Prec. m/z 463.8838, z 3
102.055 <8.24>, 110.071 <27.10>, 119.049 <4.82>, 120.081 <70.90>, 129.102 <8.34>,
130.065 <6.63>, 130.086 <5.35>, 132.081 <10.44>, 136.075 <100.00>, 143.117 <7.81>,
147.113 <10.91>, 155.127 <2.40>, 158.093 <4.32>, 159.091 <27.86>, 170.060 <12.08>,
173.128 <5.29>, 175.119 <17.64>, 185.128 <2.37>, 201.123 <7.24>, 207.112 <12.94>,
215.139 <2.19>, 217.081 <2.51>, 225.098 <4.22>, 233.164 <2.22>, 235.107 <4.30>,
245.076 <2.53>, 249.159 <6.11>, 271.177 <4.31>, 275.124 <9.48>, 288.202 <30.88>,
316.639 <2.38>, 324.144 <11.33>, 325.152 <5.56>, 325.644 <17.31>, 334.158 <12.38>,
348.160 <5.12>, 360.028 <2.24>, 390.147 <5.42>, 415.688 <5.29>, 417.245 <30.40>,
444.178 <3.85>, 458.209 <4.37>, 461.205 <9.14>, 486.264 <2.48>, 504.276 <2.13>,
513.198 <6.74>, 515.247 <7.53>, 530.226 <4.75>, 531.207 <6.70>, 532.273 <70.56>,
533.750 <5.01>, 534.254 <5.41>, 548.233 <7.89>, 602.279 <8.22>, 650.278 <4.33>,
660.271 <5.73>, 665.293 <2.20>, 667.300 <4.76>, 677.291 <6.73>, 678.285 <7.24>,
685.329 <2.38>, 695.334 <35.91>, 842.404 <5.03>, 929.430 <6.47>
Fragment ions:
mz,ion
136.075,Y immonium
120.081,F immonium
532.273,y_4
695.334,y_5
288.202,y_2
417.245,y_3
159.091,W immonium
110.071,H immonium
175.119,y_1
207.112,int SF-CO
324.144,b_2
275.124,int HH
461.205,b_3
102.055,E immonium
602.279,y_9++
548.233,b_4
515.247,y_4-NH3
513.198,int SFYN(+0.98)
677.291,b_5-H2O
929.430,y_7
534.254,y_8++ M+1
842.404,y_6
533.750,y_8++
530.226,b_4-H2O
458.209,precursor-NH3+++
158.093,y_1-NH3
271.177,y_2-NH3
235.107,int SF
225.098,int HS
245.076,int N(+0.98)E
217.081,int N(+0.98)E-CO
Match: WHHSFYN(+0.98)ELR, probability 0.99
PTMs: deamidation on N7
Chemical formula: C65H84N18O17
Precursor mass error: +2.4 ppm
Matched intensity: 74%
Backbone bonds with an ion: 9 of 9

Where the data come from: Sample organism: Homo sapiens. Conditions of this sample: material: prostate tissue (FFPE radical prostatectomy); extract: whole cell protein extract, SAX fractionated; method: Super-SILAC spike-in reference, Q Exactive. How were the ions fragmented? By HCD.